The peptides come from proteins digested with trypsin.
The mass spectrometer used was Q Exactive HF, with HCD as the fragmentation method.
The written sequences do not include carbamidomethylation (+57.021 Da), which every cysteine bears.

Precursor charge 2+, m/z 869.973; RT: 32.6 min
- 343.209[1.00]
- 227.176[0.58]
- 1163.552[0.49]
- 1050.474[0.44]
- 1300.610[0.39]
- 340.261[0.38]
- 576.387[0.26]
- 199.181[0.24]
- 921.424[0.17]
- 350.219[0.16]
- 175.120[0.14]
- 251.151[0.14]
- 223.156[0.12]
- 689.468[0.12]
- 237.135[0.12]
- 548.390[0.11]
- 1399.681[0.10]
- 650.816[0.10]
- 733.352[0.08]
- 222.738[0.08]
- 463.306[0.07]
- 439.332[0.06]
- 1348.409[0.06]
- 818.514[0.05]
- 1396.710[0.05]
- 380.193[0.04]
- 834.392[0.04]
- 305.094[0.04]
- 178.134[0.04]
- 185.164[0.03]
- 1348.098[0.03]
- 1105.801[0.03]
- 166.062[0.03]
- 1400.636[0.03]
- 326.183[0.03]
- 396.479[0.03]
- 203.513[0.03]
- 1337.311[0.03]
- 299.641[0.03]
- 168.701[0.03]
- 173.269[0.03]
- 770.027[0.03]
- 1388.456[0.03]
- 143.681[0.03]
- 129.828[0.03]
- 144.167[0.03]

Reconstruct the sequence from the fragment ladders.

The precursor at m/z 869.973, charge 2+, has a neutral mass of 1737.931 Da.

Starting from water plus a proton (19.018), the y series reads from the C-terminus:
y1 175.120: +156.102 = R
y3 343.209: +168.089 = maybe A + P; order not shown
y(n) 733.352: +390.143 = a gap (residues unknown)
y(n) 834.392: +101.040 = T
y(n) 921.424: +87.032 = S
y(n) 1050.474: +129.050 = E
y(n) 1163.552: +113.078 = L/I
y(n) 1300.610: +137.058 = H
y(n) 1399.681: +99.071 = V
Spacing between the final y ion and MH+: 339.26 = a gap (residues unknown)

From a start of one proton (1.007), the b ions read from the N-terminal end:
b2 227.176: +226.169 = a gap consistent with L/I + L/I
b3 340.261: +113.085 = L/I
b4 439.332: +99.071 = V
b5 576.387: +137.055 = H
b6 689.468: +113.081 = L/I
b7 818.514: +129.046 = E

So far the sequence reads [gap 226.169]LVHLEST[gap 390.143][gap 168.089]R, with masses in place of the unread parts. Any L could be I.

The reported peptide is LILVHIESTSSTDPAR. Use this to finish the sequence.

226.169 = LI (calculated 226.168)
390.143 = SSTD (calculated 390.139)
168.089 = PA (calculated 168.090)
Whole peptide: calculated 1737.926 Da, measured 1737.931.

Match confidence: 99%
Assignments:
175.120  y1 +R
343.209  y3 +PA
733.352  y7
834.392  y8 +T
921.424  y9 +S
1050.474  y10 +E
1163.552  y11 +I
1300.610  y12 +H
650.816  y12(2+)
1399.681  y13 +V
227.176  b2 +LI
340.261  b3 +L
439.332  b4 +V
576.387  b5 +H
689.468  b6 +I
818.514  b7 +E
1396.710  b13
326.183  y3-NH3
199.181  a2
548.390  a5
223.156  internal HI-CO
237.135  internal VH
251.151  internal HI
350.219  internal LVH
380.193  internal HIE
463.306  internal ILVH